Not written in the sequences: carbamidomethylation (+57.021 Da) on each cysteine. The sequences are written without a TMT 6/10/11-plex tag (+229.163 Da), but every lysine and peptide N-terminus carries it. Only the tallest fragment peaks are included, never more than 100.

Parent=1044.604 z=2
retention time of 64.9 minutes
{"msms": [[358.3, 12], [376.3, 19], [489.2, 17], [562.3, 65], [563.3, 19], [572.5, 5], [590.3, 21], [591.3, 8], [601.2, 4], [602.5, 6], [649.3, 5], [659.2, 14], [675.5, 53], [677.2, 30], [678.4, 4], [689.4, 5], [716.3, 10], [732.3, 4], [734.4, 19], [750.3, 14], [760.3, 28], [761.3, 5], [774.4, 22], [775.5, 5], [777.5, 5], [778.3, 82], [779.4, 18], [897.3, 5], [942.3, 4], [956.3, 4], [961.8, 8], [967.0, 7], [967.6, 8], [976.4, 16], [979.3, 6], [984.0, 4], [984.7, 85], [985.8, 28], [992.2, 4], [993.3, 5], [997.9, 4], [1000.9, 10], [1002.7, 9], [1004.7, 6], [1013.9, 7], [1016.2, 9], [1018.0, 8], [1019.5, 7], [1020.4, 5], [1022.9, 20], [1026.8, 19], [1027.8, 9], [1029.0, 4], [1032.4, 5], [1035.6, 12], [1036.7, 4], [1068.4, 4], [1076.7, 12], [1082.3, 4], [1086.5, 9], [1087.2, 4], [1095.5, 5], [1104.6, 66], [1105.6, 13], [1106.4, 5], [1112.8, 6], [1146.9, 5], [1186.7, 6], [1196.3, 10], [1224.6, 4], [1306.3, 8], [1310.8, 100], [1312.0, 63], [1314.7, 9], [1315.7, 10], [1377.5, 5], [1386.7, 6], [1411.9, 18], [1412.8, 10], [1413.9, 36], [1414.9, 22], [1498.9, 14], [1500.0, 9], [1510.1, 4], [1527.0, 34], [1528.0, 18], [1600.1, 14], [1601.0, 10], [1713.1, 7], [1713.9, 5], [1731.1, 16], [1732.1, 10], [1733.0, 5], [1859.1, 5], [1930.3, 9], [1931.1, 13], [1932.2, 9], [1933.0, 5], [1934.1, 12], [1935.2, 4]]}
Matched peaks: 1310.8 [y9] | 984.7 [y6] | 778.3 [b5] | 1104.6 [b8] | 562.3 [y2 or a3] | 1312.0 [y9 M+1] | 675.5 [y3] | 1413.9 [b11] | 1527.0 [b12] | 677.2 [b4] | 985.8 [y6 M+1] | 760.3 [b5-H2O] | 1414.9 [b11 M+1] | 774.4 [y4] | 590.3 [b3] | 376.3 [y1] | 1411.9 [y10] | 779.4 [b5 M+1] | 1528.0 [b12 M+1] | 489.2 [b2] | 1731.1 [y13] | 976.4 [b7] | 1498.9 [y11] | 659.2 [b4-H2O] | 750.3 [a5 or y11++] | 1600.1 [y12] | 1105.6 [b8 M+1] | 1035.6 [precursor-H2O++] | 358.3 [b1] | 1601.0 [y12 M+1] | 1732.1 [y13 M+1] | 1412.8 [y10 M+1] | 1314.7 [b10] | 1500.0 [y11 M+1] | 1086.5 [b8-H2O] | 591.3 [b3 M+1] | 967.6 [y6-NH3] | 1112.8 [y7] | 775.5 [y4 M+1] | 572.5 [b3-H2O] | 649.3 [a4] | 678.4 [b4 M+1]
Sequence: QMTSTPTQPIVIWK
How sure: 99%
Alternative assignments: none
Formula: C90[13C]8H160N20[15N]2O25S
Intensity explained: 71%
Species: Homo sapiens
Precursor neutral mass: 2087.193 Da
Termini: one end was not made by the enzyme
Order not fixed by the main ion series: P6-T7, P9-I10

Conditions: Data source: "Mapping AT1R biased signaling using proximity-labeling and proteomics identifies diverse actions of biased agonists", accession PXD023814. Sample source (organism): Homo sapiens. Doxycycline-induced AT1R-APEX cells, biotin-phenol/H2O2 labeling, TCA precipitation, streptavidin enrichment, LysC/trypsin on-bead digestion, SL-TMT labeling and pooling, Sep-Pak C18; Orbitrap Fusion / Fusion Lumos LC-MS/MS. enzyme=trypsin. Tandem mass spectra were obtained by CID. MS2 resolution: low (0.5 m/z tolerance).